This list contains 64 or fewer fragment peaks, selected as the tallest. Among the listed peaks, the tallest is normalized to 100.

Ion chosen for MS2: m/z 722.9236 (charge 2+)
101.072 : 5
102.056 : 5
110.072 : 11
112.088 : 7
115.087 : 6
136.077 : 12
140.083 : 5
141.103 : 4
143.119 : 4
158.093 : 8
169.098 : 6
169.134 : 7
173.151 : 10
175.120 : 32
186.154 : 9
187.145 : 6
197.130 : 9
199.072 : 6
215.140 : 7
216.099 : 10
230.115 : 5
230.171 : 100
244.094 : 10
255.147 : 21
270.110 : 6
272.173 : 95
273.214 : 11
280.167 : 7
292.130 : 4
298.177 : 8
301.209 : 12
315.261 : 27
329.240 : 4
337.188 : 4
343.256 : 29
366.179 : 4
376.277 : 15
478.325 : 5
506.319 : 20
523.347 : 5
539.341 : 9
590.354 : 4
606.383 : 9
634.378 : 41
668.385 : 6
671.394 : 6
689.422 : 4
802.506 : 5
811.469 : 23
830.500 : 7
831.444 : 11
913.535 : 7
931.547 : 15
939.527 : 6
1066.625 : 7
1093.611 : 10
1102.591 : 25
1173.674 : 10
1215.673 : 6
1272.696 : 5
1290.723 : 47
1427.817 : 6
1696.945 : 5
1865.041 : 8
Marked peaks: 175.120 = y1, 272.173 = y2, 811.469 = y7, 939.527 = y8, 1102.591 = y9, 343.256 = b1, 506.319 = b2, 634.378 = b3, 830.500 = b5, 931.547 = b6, 1173.674 = b8, 158.093 = y1-NH3, 255.147 = y2-NH3, 913.535 = b6-H2O, 315.261 = a1, 478.325 = a2, 606.383 = a3, 802.506 = a5, 169.134 = int. PV-CO, 187.145 = int. TI-CO, 197.130 = int. PV, 215.140 = int. TI, 280.167 = int. PVT-H2O, 292.130 = int. YQ, 298.177 = int. PVT, 101.072 = imm(Q), 102.056 = imm(E), 112.088 = imm(R-NH3), 136.077 = imm(Y), 230.171 = tag ion
First choice: (+229.16)-IYQPVTIEPR, firm
Mods: a TMT 6/10/11-plex tag on the N-terminus
Monoisotopic mass: 1443.8289 Da
Error: +2.6 ppm
Share of listed intensity explained: 67%
Bond coverage: 7 of 9
From protein: NADH-quinone oxidoreductase subunit C (nuoC, Q0KCS8)
Residues: 173-182
Species: Cupriavidus necator
Order not fixed by the main ion series: P4-V5, I7-E8

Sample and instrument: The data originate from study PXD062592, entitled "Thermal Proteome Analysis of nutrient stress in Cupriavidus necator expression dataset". Derived from Cupriavidus necator H16. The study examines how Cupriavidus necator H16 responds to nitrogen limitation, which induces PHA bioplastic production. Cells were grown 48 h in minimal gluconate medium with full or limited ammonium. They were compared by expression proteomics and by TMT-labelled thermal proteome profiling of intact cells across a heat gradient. The peptides come from proteins digested with trypsin. Mass spectrometer: Q Exactive. Fragment m/z values are singly charged equivalents where a charge could be assigned, and as recorded otherwise.